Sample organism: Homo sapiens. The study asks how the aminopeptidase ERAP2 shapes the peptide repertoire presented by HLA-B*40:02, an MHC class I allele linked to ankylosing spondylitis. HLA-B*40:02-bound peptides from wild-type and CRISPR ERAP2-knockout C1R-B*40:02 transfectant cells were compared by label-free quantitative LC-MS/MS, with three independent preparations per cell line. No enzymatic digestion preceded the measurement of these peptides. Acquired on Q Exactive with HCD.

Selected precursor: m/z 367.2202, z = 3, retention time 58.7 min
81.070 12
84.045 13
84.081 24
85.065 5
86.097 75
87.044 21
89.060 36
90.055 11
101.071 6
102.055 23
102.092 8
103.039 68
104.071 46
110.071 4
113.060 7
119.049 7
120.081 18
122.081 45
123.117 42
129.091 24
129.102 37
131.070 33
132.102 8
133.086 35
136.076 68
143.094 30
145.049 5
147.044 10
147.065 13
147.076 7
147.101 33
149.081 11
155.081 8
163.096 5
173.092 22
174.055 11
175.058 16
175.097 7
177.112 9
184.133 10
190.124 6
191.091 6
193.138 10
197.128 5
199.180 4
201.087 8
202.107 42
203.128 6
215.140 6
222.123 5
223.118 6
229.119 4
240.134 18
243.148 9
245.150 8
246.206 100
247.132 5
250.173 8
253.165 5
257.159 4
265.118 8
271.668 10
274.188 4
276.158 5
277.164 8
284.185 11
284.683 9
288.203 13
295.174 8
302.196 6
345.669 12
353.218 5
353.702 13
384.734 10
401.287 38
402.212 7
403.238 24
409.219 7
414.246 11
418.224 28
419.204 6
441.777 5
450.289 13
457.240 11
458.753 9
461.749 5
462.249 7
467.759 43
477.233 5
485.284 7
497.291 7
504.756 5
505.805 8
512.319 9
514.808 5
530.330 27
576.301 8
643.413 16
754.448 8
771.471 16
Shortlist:
- AEKQLELRL (confidence 0.99)
Elemental formula: C48H86N14O15; Theoretical neutral mass: 1098.6397 Da; Precursor error: -0.9 ppm; Backbone bonds with an ion: 8 of 8; From protein: Bromodomain adjacent to zinc finger domain protein 1A (BAZ1A, Q9NRL2); Protein positions: 971-979; Observed mass: 1098.639 Da; Stretches of unproven order: none
Fragment assignments:
84.045 imm. E-H2O
84.081 imm. K-NH3
86.097 imm. L/I
101.071 imm. Q
102.055 imm. E
132.102 y1
173.092 a2
201.087 b2
288.203 y2
401.287 y3
441.777 y7-NH3²⁺
450.289 y7²⁺
457.240 b4
505.805 y8-H2O²⁺
512.319 y4-H2O
514.808 y8²⁺
530.330 y4
643.413 y5
754.448 y6-NH3
771.471 y6